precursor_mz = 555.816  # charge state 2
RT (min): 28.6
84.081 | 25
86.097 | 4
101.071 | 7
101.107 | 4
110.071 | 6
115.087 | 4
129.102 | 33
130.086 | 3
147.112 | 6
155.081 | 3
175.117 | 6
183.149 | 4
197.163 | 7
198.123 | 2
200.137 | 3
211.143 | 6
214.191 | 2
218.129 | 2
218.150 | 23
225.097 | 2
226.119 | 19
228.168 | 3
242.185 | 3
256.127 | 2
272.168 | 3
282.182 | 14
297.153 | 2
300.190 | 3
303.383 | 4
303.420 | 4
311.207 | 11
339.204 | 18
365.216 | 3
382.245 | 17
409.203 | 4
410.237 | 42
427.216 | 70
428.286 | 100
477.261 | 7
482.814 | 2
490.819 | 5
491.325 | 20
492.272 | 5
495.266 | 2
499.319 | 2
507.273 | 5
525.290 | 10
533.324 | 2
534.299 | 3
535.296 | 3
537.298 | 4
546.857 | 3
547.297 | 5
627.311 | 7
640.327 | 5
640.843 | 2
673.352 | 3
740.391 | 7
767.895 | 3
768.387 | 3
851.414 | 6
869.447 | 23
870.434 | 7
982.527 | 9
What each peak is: immonium K-NH3 at 84.081; immonium L/I at 86.097; immonium Q at 101.071; a(1) at 101.107; immonium H at 110.071; y(1)-H2O at 129.102; y(1)-NH3 at 130.086; y(1) at 147.112; y(2)-H2O at 200.137; a(2) at 214.191; y(2) at 218.150; b(2) at 242.185; precursor-NH3^2 at 547.297; y(5) at 627.311; y(6) at 740.391; y(7) at 869.447; y(8) at 982.527
Proposed peptide: KIEISQH(cam)AK
Match confidence: 70%
Neutral mass: 1109.617 Da

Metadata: The biological material was derived from Homo sapiens. Sample details: material: anti-Flag immunoprecipitate from whole-cell lysate; extract: Flag affinity pull-down, SDS-PAGE gel bands. The digestion used trypsin. Instrument and fragmentation method: Q Exactive HF, HCD.